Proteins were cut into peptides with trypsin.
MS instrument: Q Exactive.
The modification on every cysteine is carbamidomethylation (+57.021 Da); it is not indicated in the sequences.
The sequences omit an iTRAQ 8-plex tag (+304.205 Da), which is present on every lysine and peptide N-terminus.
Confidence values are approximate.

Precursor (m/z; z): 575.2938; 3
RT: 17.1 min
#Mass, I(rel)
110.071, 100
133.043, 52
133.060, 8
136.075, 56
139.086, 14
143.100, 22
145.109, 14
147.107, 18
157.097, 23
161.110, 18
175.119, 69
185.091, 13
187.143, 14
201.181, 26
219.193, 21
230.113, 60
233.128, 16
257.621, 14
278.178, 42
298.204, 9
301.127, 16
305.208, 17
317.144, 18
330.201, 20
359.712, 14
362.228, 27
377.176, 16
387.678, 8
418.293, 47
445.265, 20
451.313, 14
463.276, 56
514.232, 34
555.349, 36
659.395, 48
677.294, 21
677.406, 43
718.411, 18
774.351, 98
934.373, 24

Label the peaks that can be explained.
- 175.119: y1 +R
- 377.176: y3 +SD
- 514.232: y4 +H
- 257.621: y4(2+)
- 677.294: y5 +Y
- 774.351: y6 +P
- 387.678: y6(2+)
- 934.373: y7 +C
- 362.228: b1 +G
- 463.276: b2 +T
- 677.406: b4 +LT
- 445.265: b2-H2O
- 659.395: b4-H2O
- 301.127: int. YH
- 110.071: immonium H
- 133.043: immonium C(cam)
- 136.075: immonium Y
- 305.208: cleaved tag

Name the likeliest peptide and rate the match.
GTLTLCPYHSDR
Estimated confidence: 0.99
Other contenders: -